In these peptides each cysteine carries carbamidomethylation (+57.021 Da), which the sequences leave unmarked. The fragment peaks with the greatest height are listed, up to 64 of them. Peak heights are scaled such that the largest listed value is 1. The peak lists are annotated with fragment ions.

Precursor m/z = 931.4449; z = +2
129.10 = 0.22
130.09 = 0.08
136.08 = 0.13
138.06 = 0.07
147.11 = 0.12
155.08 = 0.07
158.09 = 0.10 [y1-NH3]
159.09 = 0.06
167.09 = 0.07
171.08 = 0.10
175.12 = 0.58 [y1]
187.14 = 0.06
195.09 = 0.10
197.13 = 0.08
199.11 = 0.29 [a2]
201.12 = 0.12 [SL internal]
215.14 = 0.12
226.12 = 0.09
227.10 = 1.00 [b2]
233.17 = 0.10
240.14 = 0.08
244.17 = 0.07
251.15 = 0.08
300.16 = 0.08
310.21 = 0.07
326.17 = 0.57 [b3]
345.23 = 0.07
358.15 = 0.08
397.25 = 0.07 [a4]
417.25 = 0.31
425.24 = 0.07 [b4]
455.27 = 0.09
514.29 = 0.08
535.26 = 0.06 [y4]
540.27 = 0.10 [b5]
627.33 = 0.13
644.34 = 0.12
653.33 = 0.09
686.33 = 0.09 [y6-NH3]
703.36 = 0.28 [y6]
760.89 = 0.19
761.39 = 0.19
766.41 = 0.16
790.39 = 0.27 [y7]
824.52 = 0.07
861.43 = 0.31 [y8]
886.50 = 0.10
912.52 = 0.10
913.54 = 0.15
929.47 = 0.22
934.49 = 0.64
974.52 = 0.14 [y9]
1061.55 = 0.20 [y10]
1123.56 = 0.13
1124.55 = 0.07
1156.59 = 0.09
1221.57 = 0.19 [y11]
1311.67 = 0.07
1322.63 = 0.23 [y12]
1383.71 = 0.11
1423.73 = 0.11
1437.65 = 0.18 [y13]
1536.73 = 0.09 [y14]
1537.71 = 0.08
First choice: PEVVDTCSLASPATVCR [99%]
Modifications: only the fixed ones; Chemical formula: C76H128N22O28S2; Calculated monoisotopic mass: 1860.8710 Da; Precursor mass error: +2.3 ppm; Share of listed intensity explained: 49%; Bond coverage: 12 of 16; Protein match: Leukotriene A-4 hydrolase (LTA4H, P19602); Neutral mass: 1860.875 Da; Stretches of unproven order: P1-E2, P12-A13, T14-C16

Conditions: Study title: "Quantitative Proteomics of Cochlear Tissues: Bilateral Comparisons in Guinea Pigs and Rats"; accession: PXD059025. Species in the dataset: Rattus norvegicus and Cavia porcellus. Conditions of this sample: run type: fraction series; material: cochlea (whole tissue); health: healthy; extract: SDS-PAGE in-gel trypsin digest; fraction: gel slice 4. Digestion enzyme: trypsin. The measurements used Q Exactive as the mass spectrometer and HCD for fragmentation.